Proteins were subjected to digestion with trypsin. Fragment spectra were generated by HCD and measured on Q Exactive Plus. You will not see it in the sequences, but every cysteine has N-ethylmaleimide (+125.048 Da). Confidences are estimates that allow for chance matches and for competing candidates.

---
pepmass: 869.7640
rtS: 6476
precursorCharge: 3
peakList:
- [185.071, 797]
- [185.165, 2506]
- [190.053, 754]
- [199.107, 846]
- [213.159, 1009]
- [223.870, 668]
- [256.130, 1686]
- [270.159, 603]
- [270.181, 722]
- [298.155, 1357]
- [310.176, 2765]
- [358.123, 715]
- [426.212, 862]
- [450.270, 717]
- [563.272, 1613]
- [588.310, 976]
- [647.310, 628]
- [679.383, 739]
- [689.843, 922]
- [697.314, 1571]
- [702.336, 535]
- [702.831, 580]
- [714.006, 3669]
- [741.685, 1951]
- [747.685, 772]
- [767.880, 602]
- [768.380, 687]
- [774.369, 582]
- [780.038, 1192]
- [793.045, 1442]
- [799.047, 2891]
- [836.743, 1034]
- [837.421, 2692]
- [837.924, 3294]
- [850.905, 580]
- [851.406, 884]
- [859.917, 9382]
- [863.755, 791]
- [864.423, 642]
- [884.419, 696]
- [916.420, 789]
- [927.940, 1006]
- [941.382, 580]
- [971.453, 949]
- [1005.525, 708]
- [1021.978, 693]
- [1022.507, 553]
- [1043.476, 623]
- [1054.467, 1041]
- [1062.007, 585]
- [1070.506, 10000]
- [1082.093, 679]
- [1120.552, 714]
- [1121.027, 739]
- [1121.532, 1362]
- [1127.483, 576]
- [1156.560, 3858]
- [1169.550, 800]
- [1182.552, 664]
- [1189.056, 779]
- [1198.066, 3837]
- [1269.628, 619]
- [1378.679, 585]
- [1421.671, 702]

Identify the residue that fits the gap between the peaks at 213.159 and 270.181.
The gap is 57.022, which matches glycine (G), residue mass 57.021.

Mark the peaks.
1070.506 y22 2+
1198.066 y25 2+
799.047 y25 3+
310.176 y2
185.165 a2
256.130 internal-GPT
697.314 y7
1121.532 y23 2+ 13C
780.038 y24 3+
1054.467 y10
836.743 y26 3+
213.159 b2
927.940 y19 2+
971.453 y20 2+
689.843 y13 2+
1169.550 y24 2+
863.755 p-H2O 3+
1189.056 y25-H2O 2+
1121.027 y23 2+
270.181 b3
450.270 b5-H2O
884.419 y18 2+
1021.978 y21 2+
1182.552 y11
1378.679 y13
941.382 y9

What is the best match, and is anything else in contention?
VLGPTPTSSGSGSTPVKLEDGGGTDYK (99%)